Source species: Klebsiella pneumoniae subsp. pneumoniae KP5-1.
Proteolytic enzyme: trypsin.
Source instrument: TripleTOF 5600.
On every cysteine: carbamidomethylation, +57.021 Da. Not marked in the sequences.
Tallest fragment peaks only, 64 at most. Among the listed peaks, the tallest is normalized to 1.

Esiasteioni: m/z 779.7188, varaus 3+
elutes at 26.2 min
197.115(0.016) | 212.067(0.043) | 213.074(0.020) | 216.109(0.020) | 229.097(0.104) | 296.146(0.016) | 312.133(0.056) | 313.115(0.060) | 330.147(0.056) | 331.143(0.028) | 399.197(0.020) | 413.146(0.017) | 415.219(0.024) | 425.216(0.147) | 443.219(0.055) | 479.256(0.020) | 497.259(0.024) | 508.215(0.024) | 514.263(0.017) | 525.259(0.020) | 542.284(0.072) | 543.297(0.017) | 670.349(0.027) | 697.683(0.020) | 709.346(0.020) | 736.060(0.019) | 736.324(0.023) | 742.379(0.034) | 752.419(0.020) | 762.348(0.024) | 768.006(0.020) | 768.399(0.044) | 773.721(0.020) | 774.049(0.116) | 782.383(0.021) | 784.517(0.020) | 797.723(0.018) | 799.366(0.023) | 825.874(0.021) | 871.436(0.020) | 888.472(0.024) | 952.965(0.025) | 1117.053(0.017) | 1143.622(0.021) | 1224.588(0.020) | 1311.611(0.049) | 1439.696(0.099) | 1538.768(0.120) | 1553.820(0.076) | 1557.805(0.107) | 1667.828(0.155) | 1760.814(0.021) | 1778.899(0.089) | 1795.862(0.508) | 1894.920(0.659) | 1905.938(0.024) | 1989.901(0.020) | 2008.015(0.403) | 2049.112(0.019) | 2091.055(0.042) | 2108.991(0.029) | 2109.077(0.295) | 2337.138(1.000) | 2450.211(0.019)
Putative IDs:
1. NNTLVQEVQSAQHGREELER | 0.99
Mods: none; Molecular formula: C95H157N33O36; Explained intensity: 83%; From protein: Cell division protein ZapB (zapB, A6TFR0); Measured neutral mass: 2336.135 Da
Fragment matches:
  212.067 b2-NH3
  229.097 b2
  312.133 b3-H2O
  313.115 b3-NH3
  330.147 b3
  425.216 b4-H2O
  443.219 b4
  525.259 b5-NH3
  542.284 b5
  670.349 b6
  773.721 parent-H2O+++
  774.049 parent-NH3+++
  782.383 b7-NH3
  799.366 b7
  825.874 y14-NH3++
  871.436 y7-NH3
  888.472 y7
  1224.588 y10
  1311.611 y11
  1439.696 y12
  1538.768 y13
  1667.828 y14
  1778.899 y15-NH3
  1795.862 y15
  1894.920 y16
  2008.015 y17
  2091.055 y18-H2O
  2109.077 y18
  2337.138 parent